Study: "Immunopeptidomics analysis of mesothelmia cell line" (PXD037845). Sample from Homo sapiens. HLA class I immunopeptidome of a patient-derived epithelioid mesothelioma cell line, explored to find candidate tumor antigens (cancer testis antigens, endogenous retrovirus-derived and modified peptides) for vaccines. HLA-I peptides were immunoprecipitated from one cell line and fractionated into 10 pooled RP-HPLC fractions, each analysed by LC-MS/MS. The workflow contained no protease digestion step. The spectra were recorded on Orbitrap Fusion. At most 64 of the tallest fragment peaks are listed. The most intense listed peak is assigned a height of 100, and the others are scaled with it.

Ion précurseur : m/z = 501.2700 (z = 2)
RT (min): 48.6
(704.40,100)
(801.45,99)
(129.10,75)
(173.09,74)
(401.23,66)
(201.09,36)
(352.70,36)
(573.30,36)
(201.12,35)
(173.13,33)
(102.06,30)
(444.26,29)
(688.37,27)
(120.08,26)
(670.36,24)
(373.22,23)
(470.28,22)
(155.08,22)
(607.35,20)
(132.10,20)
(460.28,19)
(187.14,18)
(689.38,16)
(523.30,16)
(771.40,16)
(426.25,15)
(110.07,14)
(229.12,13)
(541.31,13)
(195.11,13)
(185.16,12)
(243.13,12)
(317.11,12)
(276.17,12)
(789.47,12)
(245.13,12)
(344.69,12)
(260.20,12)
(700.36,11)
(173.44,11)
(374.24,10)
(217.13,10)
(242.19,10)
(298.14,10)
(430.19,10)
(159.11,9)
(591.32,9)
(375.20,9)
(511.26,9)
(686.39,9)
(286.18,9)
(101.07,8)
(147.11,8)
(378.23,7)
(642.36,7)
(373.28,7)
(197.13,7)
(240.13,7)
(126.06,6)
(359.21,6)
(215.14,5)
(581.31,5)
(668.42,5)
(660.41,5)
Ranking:
1) AEPPFKAEI (prob. 99%)
Modified residues: none
Calculated mass: 1000.5229 Da
Explained intensity: 59%
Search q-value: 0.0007
Fragment ions:
- y1, 132.10
- y4, 460.28
- y5, 607.35
- y6, 704.40
- y6²⁺, 352.70
- y7, 801.45
- y7²⁺, 401.23
- b2, 201.09
- b3, 298.14
- b6, 670.36
- y2-H2O, 243.13
- y6-H2O, 686.39
- a2, 173.09
- a6, 642.36
- int. PP, 195.11
- int. PF-CO, 217.13
- int. PF, 245.13
- int. FK, 276.17
- int. PFK, 373.22
- int. PFKA, 444.26
- int. PPFK, 470.28
- int. PPFKA, 541.31
- int. PFKAE, 573.30
- immonium E, 102.06
- immonium F, 120.08